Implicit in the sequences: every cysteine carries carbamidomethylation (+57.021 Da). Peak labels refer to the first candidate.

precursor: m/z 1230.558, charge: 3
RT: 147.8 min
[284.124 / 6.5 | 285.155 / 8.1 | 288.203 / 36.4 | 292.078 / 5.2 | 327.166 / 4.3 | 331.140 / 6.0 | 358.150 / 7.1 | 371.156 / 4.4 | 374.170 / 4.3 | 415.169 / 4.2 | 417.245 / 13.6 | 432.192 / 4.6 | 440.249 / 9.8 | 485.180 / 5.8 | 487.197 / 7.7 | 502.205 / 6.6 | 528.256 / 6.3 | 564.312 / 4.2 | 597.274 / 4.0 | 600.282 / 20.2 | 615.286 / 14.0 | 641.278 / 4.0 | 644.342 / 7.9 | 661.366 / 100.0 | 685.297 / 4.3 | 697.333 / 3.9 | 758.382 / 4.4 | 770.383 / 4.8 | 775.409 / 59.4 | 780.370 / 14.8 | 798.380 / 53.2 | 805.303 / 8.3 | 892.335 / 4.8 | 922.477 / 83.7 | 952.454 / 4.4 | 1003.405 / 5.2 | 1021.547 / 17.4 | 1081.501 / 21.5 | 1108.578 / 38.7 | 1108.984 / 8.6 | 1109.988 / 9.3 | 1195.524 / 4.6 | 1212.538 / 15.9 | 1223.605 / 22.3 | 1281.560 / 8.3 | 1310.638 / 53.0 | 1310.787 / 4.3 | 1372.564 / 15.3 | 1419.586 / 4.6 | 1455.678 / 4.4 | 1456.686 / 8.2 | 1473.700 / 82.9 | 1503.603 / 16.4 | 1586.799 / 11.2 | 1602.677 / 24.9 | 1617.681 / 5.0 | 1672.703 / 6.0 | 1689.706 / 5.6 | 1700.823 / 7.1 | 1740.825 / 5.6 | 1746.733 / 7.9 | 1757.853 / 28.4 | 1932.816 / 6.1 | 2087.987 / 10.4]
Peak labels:
288.203 y2 +LR
417.245 y3 +E
564.312 y4 +F
661.366 y5 +P
775.409 y6 +N
922.477 y7 +F
1021.547 y8 +V
1108.578 y9 +S
1223.605 y10 +D
1310.638 y11 +S
1473.700 y12 +Y
1700.823 y14 +NI
1757.853 y15 +G
2087.987 y18 +SGW
440.249 b4
600.282 b5 +C
697.333 b6 +P
798.380 b7 +T
952.454 b9 +PG
1081.501 b10 +E
1212.538 b11 +M
1372.564 b12 +C
1503.603 b13 +M
1602.677 b14 +V
1689.706 b15 +S
1746.733 b16 +G
1932.816 b17 +W
644.342 y5-NH3
758.382 y6-NH3
1455.678 y12-H2O
1456.686 y12-NH3
1740.825 y15-NH3
780.370 b7-H2O
770.383 a7
284.124 internal-PGE
285.155 internal-GNI
292.078 internal-MC
327.166 internal-PTQ
331.140 internal-SGW
358.150 internal-WGN
374.170 internal-PFE
415.169 internal-GWGN
487.197 internal-PTQC
685.297 internal-PTQCPT
Candidate sequences: {"LPTQCPTPGEMCMVSGWGNIYSDSVFNPFELR": "98%"}
Modifications: only the fixed ones
Monoisotopic mass: 3688.6459 Da
Cleavages seen: 25 of 31
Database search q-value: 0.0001
Protein: trypsin (LOC115566650, A0A671WIX1)
Protein positions: 128-159
Organism: Sparus aurata
Order not fixed by the main ion series: L1-Q4, P8-G9, N19-I20, L31-R32

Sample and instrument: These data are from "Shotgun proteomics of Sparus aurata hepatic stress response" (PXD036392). The sample derives from Sparus aurata. The sample: material: liver; trial: net handling; time: 45 days. The proteins were cleaved with trypsin. The experiment used Q Exactive as its mass spectrometer.